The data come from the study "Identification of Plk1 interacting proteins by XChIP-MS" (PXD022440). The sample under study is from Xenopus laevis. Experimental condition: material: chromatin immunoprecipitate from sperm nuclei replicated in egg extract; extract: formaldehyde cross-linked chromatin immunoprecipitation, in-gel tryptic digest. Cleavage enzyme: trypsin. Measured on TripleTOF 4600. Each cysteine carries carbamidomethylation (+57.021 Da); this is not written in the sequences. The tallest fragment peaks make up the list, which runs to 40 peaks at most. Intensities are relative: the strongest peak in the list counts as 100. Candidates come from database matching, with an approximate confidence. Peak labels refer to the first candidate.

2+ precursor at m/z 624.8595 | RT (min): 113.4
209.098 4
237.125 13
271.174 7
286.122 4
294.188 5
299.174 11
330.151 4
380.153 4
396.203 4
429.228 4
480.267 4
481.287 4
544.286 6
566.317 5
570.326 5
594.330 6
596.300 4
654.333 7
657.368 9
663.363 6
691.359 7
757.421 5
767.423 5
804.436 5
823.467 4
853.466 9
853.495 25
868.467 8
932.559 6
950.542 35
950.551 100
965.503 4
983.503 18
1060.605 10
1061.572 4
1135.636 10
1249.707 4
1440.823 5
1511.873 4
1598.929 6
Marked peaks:
* 570.326 = y4
* 657.368 = y5 +S
* 853.495 = y7 +PV
* 950.542 = y8 +P
* 1135.636 = y10 +GQ
* 299.174 = b3 +IGQ
* 1060.605 = y9-H2O
* 1061.572 = y9-NH3
* 271.174 = a3
ID: IGQPPVSYFLK
How sure: firm
Mods: none; Error: +10.4 ppm; Bonds covered: 5 of 10; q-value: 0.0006